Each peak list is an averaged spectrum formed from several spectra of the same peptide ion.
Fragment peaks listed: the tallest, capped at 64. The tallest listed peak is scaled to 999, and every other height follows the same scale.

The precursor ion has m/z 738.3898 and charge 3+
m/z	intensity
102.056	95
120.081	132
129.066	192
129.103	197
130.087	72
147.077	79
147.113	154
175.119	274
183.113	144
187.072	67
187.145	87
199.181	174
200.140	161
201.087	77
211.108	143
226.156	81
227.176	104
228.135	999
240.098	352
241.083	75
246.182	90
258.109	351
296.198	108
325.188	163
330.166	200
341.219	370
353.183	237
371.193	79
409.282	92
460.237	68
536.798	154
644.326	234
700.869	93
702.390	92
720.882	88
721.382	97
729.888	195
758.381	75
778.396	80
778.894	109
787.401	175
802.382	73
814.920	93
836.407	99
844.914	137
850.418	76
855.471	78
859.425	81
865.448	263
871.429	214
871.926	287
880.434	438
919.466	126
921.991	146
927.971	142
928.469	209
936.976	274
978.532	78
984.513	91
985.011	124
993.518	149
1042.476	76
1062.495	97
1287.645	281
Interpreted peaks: 102.056 (a1); 129.103 (y1-H2O); 130.087 (y1-NH3); 147.113 (y1); 240.098 (b2-H2O); 241.083 (b2-NH3); 246.182 (y2); 258.109 (b2); 330.166 (internal TLD); 353.183 (b3-H2O); 371.193 (b3); 644.326 (y12^2); 700.869 (y13^2); 758.381 (y14^2); 814.920 (y15^2); 865.448 (y16^2); 921.991 (y17^2); 978.532 (y18^2); 1062.495 (y10); 1287.645 (y12)
Possible identities:
* EQIITLDLPKDTEEEAAAVK: 0.99
Formula: C96H161N23O36 | Matched intensity: 31% | Cleavages seen: 10 of 19 | Taxon: Escherichia coli

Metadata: Biological source: Escherichia coli. MS/MS fragmentation: HCD.